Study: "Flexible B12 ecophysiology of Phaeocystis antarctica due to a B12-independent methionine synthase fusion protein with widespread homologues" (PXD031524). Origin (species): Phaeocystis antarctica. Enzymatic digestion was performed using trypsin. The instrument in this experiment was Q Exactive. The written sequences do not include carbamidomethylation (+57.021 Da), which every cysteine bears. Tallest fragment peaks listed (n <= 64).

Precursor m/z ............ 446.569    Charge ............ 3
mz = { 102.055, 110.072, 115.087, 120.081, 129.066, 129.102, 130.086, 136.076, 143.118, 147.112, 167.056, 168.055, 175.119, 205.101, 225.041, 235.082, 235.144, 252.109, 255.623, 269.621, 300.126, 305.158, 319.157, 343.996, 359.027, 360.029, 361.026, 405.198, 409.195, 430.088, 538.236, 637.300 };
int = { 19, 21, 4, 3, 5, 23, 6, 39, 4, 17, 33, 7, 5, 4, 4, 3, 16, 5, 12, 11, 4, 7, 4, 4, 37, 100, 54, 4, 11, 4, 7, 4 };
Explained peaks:
147.112  y1
409.195  b3
205.101  b3^2
538.236  b4
269.621  b4^2
637.300  b5
319.157  b5^2
129.102  y1-H2O
130.086  y1-NH3
102.055  immonium E
110.072  immonium H
Matches: {"DRHEVAGQNLAK": 0.90}
Mods: none
Molecular formula: C55H92N20O19
Bond coverage: 4 of 11
From protein: cGMP-dependent protein kinase (PANT1444_LOCUS8596, A0A7S0HLR9)
Species: Phaeocystis antarctica
Order not fixed by the main ion series: D1-H3, A6-A11